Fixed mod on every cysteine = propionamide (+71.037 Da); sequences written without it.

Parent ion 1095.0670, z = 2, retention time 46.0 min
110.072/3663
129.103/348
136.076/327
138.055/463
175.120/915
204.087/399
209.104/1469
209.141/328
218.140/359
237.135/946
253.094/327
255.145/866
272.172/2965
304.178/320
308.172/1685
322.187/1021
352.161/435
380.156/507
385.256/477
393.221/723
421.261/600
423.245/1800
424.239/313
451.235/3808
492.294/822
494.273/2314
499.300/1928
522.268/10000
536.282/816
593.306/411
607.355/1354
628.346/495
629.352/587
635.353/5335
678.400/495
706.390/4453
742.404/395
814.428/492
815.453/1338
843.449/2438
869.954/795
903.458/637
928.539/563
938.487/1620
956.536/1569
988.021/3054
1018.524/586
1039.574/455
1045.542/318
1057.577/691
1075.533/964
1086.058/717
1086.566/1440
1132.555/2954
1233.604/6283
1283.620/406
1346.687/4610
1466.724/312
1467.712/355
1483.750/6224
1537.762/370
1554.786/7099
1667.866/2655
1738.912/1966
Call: VDVHAIAHLTGGGFWENIPR - 0.99
Formula: C100H149N29O27 | Matched intensity: 89% | Bond coverage: 17 of 19 | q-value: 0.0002 | Order not fixed by the main ion series: G12-F14
Assigned peaks:
110.072/3663 (immonium H)
129.103/348 (unassigned)
136.076/327 (unassigned)
138.055/463 (unassigned)
175.120/915 (y1)
204.087/399 (unassigned)
209.104/1469 (int HA)
209.141/328 (int VH-CO)
218.140/359 (unassigned)
237.135/946 (int VH)
253.094/327 (unassigned)
255.145/866 (y2-NH3)
272.172/2965 (y2)
304.178/320 (unassigned)
308.172/1685 (int VHA)
322.187/1021 (int HAI)
352.161/435 (int DVH)
380.156/507 (unassigned)
385.256/477 (y3)
393.221/723 (unassigned)
421.261/600 (unassigned)
423.245/1800 (unassigned)
424.239/313 (unassigned)
451.235/3808 (b4)
492.294/822 (unassigned)
494.273/2314 (a5)
499.300/1928 (y4)
522.268/10000 (b5)
536.282/816 (unassigned)
593.306/411 (unassigned)
607.355/1354 (a6)
628.346/495 (y5)
629.352/587 (unassigned)
635.353/5335 (b6)
678.400/495 (a7)
706.390/4453 (b7)
742.404/395 (unassigned)
814.428/492 (y6)
815.453/1338 (a8)
843.449/2438 (b8)
869.954/795 (y16 2+)
903.458/637 (unassigned)
928.539/563 (a9)
938.487/1620 (y17 2+)
956.536/1569 (b9)
988.021/3054 (y18 2+)
1018.524/586 (unassigned)
1039.574/455 (b10-H2O)
1045.542/318 (y19 2+)
1057.577/691 (b10)
1075.533/964 (y9)
1086.058/717 (prec-H2O 2+)
1086.566/1440 (prec-H2O 2+ isotope)
1132.555/2954 (y10)
1233.604/6283 (y11)
1283.620/406 (unassigned)
1346.687/4610 (y12)
1466.724/312 (y13-NH3)
1467.712/355 (unassigned)
1483.750/6224 (y13)
1537.762/370 (y14-NH3)
1554.786/7099 (y14)
1667.866/2655 (y15)
1738.912/1966 (y16)

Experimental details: Proteolytic enzyme: trypsin. Mass spectrometer used: Q Exactive.